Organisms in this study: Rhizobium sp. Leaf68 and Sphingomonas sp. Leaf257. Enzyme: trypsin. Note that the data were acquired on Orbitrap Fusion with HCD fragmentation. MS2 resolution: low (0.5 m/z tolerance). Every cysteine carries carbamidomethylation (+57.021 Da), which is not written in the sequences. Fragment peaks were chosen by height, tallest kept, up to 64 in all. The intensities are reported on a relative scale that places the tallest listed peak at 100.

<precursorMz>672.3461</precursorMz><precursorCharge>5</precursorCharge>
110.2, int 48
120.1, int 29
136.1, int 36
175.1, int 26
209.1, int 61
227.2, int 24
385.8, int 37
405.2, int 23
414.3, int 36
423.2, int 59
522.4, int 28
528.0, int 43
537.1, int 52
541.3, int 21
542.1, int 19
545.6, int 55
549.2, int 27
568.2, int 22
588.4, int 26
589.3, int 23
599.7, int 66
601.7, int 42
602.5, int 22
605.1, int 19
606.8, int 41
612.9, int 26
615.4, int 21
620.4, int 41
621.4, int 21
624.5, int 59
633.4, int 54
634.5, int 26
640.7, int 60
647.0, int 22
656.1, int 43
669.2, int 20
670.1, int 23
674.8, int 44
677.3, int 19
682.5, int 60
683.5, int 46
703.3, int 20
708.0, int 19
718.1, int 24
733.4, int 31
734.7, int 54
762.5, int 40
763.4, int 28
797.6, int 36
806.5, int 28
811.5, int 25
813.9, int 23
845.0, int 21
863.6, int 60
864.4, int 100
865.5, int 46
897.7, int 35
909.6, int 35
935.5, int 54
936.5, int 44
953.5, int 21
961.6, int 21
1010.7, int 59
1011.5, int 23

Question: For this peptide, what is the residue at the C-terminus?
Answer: R, arginine.

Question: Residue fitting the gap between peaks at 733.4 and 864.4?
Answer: The difference is 131.0, which corresponds to methionine (M), residue mass 131.0.

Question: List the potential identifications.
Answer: HATLPIHGVQFHPESIATEYGHAMLANFLR [firm]

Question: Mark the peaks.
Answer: 175.1 [y1+ +R] | 549.2 [y4+ +NFL] | 620.4 [y5+ +A] | 733.4 [y6+ +L] | 864.4 [y7+ +M] | 935.5 [y8+ +A] | 647.0 [y11++ +YGH] | 797.6 [y14++ +ATE] | 897.7 [y16++ +SI] | 1010.7 [y18++ +PE] | 811.5 [y21+++ +QFH] | 863.6 [y23+++ +GV] | 209.1 [b2+ +HA] | 423.2 [b4+ +TL] | 633.4 [b6+ +PI] | 385.8 [b7++ +H] | 414.3 [b8++ +G] | 528.0 [b10++ +VQ] | 670.1 [b12++ +FH] | 612.9 [b17+++] | 405.2 [b4-H2O+] | 615.4 [b6-H2O+] | 110.2 [imm H] | 120.1 [imm F] | 136.1 [imm Y] | 621.4 [y5+ M+1] | 634.5 [b6+ M+1] | 865.5 [y7+ M+1]

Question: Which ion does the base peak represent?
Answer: That's y7+ at m/z 864.4, in other words the last 7 residues (MLANFLR), charge 1+.